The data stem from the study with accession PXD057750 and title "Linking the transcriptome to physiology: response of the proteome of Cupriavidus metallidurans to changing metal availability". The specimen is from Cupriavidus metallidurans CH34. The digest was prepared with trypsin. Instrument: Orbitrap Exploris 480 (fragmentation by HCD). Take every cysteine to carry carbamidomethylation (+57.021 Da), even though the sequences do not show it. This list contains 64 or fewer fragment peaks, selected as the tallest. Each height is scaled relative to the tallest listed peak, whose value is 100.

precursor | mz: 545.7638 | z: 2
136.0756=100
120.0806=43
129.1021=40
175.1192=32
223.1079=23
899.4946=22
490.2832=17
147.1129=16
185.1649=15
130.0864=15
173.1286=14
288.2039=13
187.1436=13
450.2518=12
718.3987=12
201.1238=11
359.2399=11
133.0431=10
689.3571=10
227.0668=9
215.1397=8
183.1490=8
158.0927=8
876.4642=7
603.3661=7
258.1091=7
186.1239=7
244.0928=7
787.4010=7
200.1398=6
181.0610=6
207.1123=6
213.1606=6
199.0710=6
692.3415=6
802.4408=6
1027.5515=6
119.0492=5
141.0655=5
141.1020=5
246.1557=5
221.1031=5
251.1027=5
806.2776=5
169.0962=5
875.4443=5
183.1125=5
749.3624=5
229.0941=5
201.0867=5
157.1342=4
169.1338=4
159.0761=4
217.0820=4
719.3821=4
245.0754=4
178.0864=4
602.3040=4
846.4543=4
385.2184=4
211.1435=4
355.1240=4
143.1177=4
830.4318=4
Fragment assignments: y(1) +R at 175.1192; y(2) +L at 288.2039; y(3) +A at 359.2399; y(4) +M at 490.2832; y(5) +L at 603.3661; y(6) +D at 718.3987; y(7) +Q at 846.4543; b(2) +ED at 245.0754; y(1)-NH3 at 158.0927; b(2)-H2O at 227.0668; b(3)-H2O at 355.1240; a(2) at 217.0820
Peptide: EDQDLMALR (very high, 99%)
Molecular formula: C44H75N13O17S
Calculated monoisotopic mass: 1089.5125 Da
Cleavages seen: 7 of 8
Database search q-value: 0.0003
Organism: Cupriavidus metallidurans
Stretches of unproven order: E1-D2